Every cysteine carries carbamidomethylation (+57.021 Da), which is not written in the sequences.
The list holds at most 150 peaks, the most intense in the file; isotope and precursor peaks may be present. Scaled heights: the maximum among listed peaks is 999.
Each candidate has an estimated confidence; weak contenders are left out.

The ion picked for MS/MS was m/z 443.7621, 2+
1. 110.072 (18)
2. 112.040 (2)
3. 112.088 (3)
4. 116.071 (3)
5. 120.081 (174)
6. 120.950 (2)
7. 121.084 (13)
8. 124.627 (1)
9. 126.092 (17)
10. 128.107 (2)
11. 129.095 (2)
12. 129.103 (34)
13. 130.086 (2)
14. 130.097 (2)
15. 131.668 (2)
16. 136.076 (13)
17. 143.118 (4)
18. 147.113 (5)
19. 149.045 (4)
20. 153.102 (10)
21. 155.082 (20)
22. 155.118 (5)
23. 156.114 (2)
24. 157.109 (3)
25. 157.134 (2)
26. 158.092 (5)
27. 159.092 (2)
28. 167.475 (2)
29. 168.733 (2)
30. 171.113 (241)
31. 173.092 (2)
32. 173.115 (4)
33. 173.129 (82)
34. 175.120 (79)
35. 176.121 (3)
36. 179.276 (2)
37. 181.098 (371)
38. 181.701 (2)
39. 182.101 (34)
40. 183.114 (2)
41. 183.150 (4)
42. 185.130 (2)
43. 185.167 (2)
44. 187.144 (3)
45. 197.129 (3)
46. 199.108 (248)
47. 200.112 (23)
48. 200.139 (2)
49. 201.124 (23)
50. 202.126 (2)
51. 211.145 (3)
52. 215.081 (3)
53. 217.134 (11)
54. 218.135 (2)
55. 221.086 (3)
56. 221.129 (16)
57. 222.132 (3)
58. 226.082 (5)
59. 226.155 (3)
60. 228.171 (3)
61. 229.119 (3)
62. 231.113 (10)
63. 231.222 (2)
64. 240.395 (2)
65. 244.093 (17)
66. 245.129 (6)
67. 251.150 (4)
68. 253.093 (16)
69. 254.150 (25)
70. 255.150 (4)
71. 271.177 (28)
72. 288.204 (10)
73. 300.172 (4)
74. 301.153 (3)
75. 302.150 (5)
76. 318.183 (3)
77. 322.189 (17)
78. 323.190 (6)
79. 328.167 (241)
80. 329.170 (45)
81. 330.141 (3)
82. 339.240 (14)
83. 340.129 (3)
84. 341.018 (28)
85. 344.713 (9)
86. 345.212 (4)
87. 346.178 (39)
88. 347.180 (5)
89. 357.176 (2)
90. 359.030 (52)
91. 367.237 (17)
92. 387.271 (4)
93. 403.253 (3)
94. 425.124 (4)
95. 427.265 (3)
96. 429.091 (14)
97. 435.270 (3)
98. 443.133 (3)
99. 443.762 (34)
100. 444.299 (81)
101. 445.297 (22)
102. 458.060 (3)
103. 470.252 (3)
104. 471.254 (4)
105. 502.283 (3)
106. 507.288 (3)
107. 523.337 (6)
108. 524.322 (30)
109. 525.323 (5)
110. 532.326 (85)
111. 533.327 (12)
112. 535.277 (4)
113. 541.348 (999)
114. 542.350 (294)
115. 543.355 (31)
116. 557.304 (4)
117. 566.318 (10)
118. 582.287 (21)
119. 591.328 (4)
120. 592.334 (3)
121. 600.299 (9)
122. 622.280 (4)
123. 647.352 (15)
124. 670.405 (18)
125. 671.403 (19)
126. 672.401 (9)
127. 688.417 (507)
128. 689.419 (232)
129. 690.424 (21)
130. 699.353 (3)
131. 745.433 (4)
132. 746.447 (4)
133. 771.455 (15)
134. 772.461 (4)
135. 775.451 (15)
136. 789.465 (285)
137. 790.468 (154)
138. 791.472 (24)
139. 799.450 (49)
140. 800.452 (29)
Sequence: PTFPGVIR 99%
PTMs: none
Monoisotopic mass: 885.5072 Da
Mass error: +2.7 ppm
Bond coverage: 6 of 7
Protein match: UDP-glucose:glycoprotein glucosyltransferase 1 (UGGT1, Q9NYU2)
Residues: 483-490
Order taken from the database: P4-G5
Marked peaks: immonium R-NH3 at 112.088 | immonium F at 120.081 | immonium F iso1 at 121.084 | int(PG) at 155.082 | y1-H2O at 157.109 | y1-NH3 at 158.092 | a2 at 171.113 | y1 at 175.120 | y1 iso1 at 176.121 | b2-H2O at 181.098 | b2-H2O iso1 at 182.101 | b2 at 199.108 | b2 iso1 at 200.112 | int(FP-CO) at 217.134 | int(FP-CO) iso1 at 218.135 | int(FP) at 245.129 | int(PGV) at 254.150 | y5^2+ at 271.177 | y2 at 288.204 | int(FPG) at 302.150 | a3 at 318.183 | b3-H2O at 328.167 | b3-H2O iso1 at 329.170 | y6^2+ at 344.713 | y6^2+ iso1 at 345.212 | b3 at 346.178 | b3 iso1 at 347.180 | int(PGVI) at 367.237 | y3 at 387.271 | y4-NH3 at 427.265 | p^2+ at 443.762 | y5-NH3 at 524.322 | y5-NH3 iso1 at 525.323 | y5 at 541.348 | y5 iso1 at 542.350 | y5 iso2 at 543.355 | y6 at 688.417 | y6 iso1 at 689.419 | y6 iso2 at 690.424 | y7-H2O at 771.455 | y7-H2O iso1 at 772.461 | y7 at 789.465 | y7 iso1 at 790.468 | y7 iso2 at 791.472

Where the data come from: Material from Homo sapiens was analysed. Protease for the digest: trypsin. These are HCD spectra.